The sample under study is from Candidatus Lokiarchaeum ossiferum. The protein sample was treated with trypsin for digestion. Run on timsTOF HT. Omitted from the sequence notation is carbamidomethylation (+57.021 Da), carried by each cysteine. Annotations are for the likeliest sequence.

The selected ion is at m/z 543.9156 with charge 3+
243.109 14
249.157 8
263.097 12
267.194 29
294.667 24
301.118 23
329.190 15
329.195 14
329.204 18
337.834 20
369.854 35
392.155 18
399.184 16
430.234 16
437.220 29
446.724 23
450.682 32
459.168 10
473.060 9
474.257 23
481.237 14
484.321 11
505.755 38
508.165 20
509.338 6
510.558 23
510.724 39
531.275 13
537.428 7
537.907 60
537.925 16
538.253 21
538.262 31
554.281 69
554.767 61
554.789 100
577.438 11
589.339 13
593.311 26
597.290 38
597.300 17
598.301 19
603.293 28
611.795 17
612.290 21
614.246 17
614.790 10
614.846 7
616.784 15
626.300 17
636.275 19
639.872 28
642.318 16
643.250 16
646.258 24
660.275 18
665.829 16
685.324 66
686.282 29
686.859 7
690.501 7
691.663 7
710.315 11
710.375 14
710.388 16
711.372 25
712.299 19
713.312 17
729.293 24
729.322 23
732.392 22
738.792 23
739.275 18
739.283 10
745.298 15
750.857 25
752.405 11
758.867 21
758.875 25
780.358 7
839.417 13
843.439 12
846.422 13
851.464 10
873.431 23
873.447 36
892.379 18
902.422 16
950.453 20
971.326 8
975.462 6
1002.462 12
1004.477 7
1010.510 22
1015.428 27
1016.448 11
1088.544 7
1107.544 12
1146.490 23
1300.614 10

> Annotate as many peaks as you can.
y3 (329.195) | y5 (597.290) | y6 (710.375) | y7 (873.447) | y7 2+ (437.220) | y8 (1010.510) | y8 2+ (505.755) | y9 (1107.544) | y9 2+ (554.281) | y10 2+ (611.795) | y11 2+ (685.324) | y12 2+ (750.857) | b6-H2O (739.283) | b8-H2O (1015.428) | b9-H2O (1146.490) | p-H2O 3+ (537.907)

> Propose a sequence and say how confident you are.
EMFDPHYIMHPGR
Match probability: 0.99

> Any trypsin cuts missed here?
No site was missed.

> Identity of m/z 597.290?
Ion: y5. m/z: 597.290. Corresponds to the last 5 residues (MHPGR), charge 1+.